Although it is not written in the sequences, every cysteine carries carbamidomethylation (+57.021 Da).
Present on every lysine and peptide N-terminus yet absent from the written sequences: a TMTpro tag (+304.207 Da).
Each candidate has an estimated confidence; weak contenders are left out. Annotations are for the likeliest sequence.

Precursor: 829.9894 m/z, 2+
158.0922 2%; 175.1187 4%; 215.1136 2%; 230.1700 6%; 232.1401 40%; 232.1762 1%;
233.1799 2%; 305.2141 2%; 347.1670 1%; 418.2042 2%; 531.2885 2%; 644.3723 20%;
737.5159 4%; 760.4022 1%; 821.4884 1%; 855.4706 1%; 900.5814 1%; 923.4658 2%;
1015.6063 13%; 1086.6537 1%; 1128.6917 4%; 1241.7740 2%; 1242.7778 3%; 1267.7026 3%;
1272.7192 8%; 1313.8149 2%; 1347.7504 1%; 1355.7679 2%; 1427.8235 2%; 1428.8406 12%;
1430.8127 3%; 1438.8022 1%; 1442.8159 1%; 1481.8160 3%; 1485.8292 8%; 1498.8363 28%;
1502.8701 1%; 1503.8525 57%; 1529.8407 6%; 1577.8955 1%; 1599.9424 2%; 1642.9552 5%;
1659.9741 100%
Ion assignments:
y1 175.1187
y2 232.1401
y3 347.1670
y4 418.2042
y5 531.2885
y6 644.3723
b1 737.5159
b2 900.5814
b3 1015.6063
b4 1128.6917
b5 1241.7740
y1-17 158.0922
y2-17 215.1136
cleaved tag 305.2141
b5 iso1 1242.7778
Top candidate: KYDIIADGR, 99%
Molecular formula: C62[13C]14H125N15[15N]4O21; Theoretical neutral mass: 1657.9649 Da; Precursor mass error: -0.4 ppm; Bond coverage: 8 of 8; From protein: Titin (TTN, A0A9F5I8Y1); Species: Python bivittatus; Neutral mass: 1657.964 Da

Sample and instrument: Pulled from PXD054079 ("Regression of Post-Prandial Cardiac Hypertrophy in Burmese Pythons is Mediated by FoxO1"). The biological material was derived from Python bivittatus. The sample: material: heart ventricle tissue; mixed: pooled feeding timepoints (TMT multiplex). Protein cleavage by trypsin. The spectra were recorded on Q Exactive HF-X. Processing: isotope clusters collapsed and converted to charge 1; other peaks left as measured.